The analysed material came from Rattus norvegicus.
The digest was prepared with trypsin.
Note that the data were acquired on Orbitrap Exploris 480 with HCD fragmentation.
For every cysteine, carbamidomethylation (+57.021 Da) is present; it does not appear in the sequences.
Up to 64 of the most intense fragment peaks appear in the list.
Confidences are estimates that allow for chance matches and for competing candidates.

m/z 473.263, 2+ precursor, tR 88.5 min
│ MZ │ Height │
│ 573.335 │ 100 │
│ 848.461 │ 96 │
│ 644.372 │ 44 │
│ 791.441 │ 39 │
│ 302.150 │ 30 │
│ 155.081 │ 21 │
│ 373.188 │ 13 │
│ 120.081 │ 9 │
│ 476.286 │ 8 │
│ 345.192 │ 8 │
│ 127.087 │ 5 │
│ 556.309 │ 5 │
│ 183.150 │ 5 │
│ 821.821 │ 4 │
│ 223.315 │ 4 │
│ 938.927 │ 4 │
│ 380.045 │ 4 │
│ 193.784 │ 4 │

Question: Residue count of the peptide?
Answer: Peptide length = 9 residues.

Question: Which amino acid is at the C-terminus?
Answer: That is arginine (R).

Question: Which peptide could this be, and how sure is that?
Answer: PGFAPLTSR (confidence 99%)

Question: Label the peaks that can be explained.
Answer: 573.34 = y5; 848.46 = y8; 644.37 = y6; 791.44 = y7; 302.15 = b3; 155.08 = b2; 373.19 = b4; 120.08 = imm(F); 476.29 = y4; 345.19 = y3-H2O; 127.09 = a2; 556.31 = y5-NH3

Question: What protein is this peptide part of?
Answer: Tubulin beta-4B chain (Tubb4b, Q6P9T8), residues 268 to 276 (shared; other genes: 6).